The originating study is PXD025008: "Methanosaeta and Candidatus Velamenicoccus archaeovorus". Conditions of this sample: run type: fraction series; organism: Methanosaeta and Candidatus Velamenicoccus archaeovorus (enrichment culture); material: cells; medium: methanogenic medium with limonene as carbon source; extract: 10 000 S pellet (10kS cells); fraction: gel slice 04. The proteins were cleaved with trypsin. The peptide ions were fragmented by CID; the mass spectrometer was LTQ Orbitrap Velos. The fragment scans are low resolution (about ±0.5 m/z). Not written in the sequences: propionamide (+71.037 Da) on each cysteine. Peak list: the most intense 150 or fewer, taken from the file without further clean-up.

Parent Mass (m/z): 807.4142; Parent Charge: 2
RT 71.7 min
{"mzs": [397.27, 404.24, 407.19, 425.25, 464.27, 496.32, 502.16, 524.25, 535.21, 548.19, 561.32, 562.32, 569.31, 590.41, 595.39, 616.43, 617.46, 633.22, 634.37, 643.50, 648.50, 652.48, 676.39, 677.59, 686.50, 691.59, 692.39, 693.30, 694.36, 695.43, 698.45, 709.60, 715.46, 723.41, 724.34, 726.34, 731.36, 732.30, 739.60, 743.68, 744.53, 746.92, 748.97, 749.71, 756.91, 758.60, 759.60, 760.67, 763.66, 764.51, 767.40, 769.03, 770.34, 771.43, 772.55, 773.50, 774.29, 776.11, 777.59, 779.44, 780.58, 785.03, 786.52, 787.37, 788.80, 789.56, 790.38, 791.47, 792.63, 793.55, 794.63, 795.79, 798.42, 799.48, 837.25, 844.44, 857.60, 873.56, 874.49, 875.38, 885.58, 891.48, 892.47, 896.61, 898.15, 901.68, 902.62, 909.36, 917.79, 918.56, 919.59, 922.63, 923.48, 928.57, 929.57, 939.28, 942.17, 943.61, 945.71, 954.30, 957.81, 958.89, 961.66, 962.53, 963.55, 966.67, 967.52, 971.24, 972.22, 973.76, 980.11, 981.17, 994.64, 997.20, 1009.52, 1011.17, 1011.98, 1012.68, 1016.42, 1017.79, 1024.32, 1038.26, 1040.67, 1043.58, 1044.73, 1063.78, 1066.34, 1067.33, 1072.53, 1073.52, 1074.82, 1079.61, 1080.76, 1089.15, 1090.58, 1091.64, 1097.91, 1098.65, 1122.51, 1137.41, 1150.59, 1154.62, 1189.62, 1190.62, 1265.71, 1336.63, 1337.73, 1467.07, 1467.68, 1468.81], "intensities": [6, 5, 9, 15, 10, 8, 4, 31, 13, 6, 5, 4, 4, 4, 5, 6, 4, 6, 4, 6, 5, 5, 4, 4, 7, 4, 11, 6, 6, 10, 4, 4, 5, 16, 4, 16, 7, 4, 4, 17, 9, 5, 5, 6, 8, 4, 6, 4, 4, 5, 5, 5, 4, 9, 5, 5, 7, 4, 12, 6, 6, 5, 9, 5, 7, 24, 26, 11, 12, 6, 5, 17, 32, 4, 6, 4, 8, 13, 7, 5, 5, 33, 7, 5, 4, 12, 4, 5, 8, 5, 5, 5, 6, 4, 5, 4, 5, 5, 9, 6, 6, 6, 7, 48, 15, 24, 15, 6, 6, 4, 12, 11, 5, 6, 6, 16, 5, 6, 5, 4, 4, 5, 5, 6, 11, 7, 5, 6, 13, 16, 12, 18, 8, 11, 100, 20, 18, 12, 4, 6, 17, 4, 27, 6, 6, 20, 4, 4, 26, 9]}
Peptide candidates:
#1 [Gln->pyro-Glu]-QISLVQANEIADAMK (99%)
Calculated monoisotopic mass: 1612.8131 Da | Mass error: +0.5 ppm | Intensity explained: 40% | Backbone bonds with an ion: 9 of 14 | Measured neutral mass: 1612.814 Da | Residues whose order the peaks leave open: Q1-L4, N8-I10
Labelled peaks: 1090.58 is y10, 962.53 is y9, 891.48 is y8, 798.42 is p-H2O++, 524.25 is b5, 1189.62 is y11, 1467.68 is b14, 1336.63 is b13, 1091.64 is y10 isotope, 1079.61 is b10, 1150.59 is b11, 723.41 is b7, 1073.52 is y10-NH3, 425.25 is b4, 963.55 is y9 isotope, 535.21 is y5, 1072.53 is y10-H2O, 464.27 is y4, 695.43 is y13++ or a7, 1468.81 is b14 isotope, 407.19 is b4-H2O, 496.32 is a5, 1080.76 is b10 isotope, 892.47 is y8 isotope, 1265.71 is b12, 1190.62 is y11 isotope, 397.27 is a4, 652.48 is b6, 1337.73 is b13 isotope, 724.34 is b7 isotope